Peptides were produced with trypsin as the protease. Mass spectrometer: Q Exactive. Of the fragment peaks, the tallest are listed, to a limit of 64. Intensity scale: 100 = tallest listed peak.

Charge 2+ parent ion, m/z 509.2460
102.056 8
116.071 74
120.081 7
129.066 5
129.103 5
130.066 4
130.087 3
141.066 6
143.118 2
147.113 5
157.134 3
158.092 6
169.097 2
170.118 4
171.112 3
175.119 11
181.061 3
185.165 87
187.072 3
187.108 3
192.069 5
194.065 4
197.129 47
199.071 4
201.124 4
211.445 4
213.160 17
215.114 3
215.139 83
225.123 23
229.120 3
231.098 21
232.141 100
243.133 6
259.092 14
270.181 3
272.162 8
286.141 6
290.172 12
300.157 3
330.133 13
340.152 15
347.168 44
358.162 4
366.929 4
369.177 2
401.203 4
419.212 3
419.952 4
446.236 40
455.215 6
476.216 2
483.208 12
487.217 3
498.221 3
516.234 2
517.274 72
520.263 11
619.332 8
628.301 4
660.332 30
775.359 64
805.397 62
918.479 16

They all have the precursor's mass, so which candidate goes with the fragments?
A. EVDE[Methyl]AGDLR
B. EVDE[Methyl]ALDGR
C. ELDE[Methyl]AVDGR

Choose C, ELDE[Methyl]AVDGR.

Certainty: fairly confident, 90%
Assignments:
mz,ion
102.056,a1
143.118,int AV-CO
158.092,y1-NH3
171.112,int AV
175.119,y1
201.124,int LD-CO
215.114,y2-NH3
215.139,a2
225.123,b2-H2O
229.120,int LD
231.098,int DE[Methyl]-CO
232.141,y2
243.133,b2
259.092,int DE[Methyl]
286.141,int AVD
330.133,int DE[Methyl]A
340.152,b3-H2O
347.168,y3
358.162,b3
446.236,y4
483.208,b4-H2O
517.274,y5
660.332,y6
775.359,y7